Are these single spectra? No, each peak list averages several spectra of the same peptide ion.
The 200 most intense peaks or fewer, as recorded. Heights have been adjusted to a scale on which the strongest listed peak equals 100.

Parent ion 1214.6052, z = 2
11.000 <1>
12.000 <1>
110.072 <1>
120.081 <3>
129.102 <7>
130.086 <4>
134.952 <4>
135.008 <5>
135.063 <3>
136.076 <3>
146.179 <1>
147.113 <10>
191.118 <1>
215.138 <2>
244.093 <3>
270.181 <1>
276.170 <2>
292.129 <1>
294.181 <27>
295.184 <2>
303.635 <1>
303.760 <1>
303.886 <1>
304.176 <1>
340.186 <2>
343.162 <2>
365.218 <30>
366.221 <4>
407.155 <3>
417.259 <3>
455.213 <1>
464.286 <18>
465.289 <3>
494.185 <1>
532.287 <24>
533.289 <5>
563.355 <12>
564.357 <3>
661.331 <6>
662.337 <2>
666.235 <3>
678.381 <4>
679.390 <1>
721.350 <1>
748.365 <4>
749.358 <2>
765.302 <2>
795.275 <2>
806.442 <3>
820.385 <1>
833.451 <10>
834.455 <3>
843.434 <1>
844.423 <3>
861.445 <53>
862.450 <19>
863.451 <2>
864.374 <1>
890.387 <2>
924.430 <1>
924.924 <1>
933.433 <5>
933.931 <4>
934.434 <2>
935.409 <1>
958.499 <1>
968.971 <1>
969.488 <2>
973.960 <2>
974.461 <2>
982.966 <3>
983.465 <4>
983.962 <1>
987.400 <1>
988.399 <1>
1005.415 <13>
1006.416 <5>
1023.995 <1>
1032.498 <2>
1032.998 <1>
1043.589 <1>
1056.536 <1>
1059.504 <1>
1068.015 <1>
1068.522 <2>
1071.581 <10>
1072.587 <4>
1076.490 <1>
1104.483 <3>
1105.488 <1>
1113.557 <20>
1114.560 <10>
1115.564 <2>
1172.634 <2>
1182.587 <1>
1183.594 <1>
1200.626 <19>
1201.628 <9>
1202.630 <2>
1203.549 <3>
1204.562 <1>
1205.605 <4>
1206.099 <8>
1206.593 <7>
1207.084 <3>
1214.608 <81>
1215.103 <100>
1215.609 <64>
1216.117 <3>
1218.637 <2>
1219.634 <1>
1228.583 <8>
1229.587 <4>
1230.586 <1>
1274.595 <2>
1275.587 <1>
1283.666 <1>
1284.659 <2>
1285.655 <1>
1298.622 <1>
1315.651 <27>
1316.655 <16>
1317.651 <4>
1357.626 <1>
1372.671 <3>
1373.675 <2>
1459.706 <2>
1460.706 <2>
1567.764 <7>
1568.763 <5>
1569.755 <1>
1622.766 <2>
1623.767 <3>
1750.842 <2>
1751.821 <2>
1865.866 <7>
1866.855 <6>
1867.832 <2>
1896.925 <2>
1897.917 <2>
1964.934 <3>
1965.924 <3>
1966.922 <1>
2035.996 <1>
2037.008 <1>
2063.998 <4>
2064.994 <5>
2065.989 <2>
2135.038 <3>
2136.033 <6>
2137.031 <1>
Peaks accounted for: y1 at 147.113, y2 at 294.181, y3 at 365.218, y4 at 464.286, y5 at 563.355, y6 at 678.381, y7 at 806.442, y9 at 1056.536, y10 at 1113.557, y11 at 1228.583, y12 at 1357.626, y14 at 1567.764, y17 at 1896.925, b2 at 304.176, b3 at 417.259, b4 at 532.287, b5 at 661.331, b6 at 748.365, b7 at 861.445, b8 at 958.499, b9 at 1071.581, b10 at 1200.626, b11 at 1315.651, b12 at 1372.671, b13 at 1459.706, b14 at 1622.766, b15 at 1750.842, b16 at 1865.866, b16(2+) at 933.433, b17 at 1964.934, b17(2+) at 982.966, b18 at 2063.998, b18(2+) at 1032.498, b19 at 2135.038, b19(2+) at 1068.015, y1-18 at 129.102, y1-17 at 130.086, y2-18 at 276.170, b7-18 at 843.434, b7-17 at 844.423, b10-17 at 1183.594, b11-17 at 1298.622, b13-18(2+) at 721.350, b16-18(2+) at 924.430, b17-18(2+) at 973.960, b18-17(2+) at 1023.995, b19-17(2+) at 1059.504, a7 at 833.451, a9 at 1043.589, a10 at 1172.634, a18 at 2035.996, precursor-18(2+) at 1205.605, precursor-17(2+) at 1206.099, precursor(2+) at 1214.608, internal QD at 244.093, internal VVA at 270.181, internal YQ at 292.129, internal PLE at 340.186, internal QDV at 343.162, internal YQD at 407.155, internal PLEN(deam) at 455.213, internal SYQD at 494.185, imm. F at 120.081, imm. Y at 136.076, y2 M+1 at 295.184, y3 M+1 at 366.221, y4 M+1 at 465.289, b4 M+1 at 533.289, y5 M+1 at 564.357, b5 M+1 at 662.337, y6 M+1 at 679.390, b6 M+1 at 749.358, a7 M+1 at 834.455, b7 M+1 at 862.450, b7 M+2 at 863.451, b16-18(2+) M+1 at 924.924, b16(2+) M+1 at 933.931, b16(2+) M+2 at 934.434, b17-18(2+) M+1 at 974.461, b17(2+) M+1 at 983.465, b17(2+) M+2 at 983.962, b18(2+) M+1 at 1032.998, b19(2+) M+1 at 1068.522, b9 M+1 at 1072.587, y10 M+1 at 1114.560, y10 M+2 at 1115.564, b10 M+1 at 1201.628, b10 M+2 at 1202.630, precursor-17(2+) M+1 at 1206.593, precursor-17(2+) M+2 at 1207.084, precursor(2+) M+1 at 1215.103, precursor(2+) M+2 at 1215.609, precursor(2+) M+3 at 1216.117, y11 M+1 at 1229.587, y11 M+2 at 1230.586, b11 M+1 at 1316.655, b11 M+2 at 1317.651, b12 M+1 at 1373.675, b13 M+1 at 1460.706, y14 M+1 at 1568.763, y14 M+2 at 1569.755, b14 M+1 at 1623.767, b15 M+1 at 1751.821, b16 M+1 at 1866.855, b16 M+2 at 1867.832, y17 M+1 at 1897.917, b17 M+1 at 1965.924, b17 M+2 at 1966.922, a18 M+1 at 2037.008, b18 M+1 at 2064.994, b18 M+2 at 2065.989, b19 M+1 at 2136.033, b19 M+2 at 2137.031
Proposed sequence: RFLDESLPLEN(deam)GSYQDVVAFK - confident, 99%
Modified residues: deamidation on N11
Chemical formula: C110H166N26O36
Bonds covered: 19 of 20
Protein: Malate synthase G (glcB, P37330)
Position in protein: 172-192
Protein's organism: Escherichia coli

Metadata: This sample is of Escherichia coli origin. Fragmentation by HCD.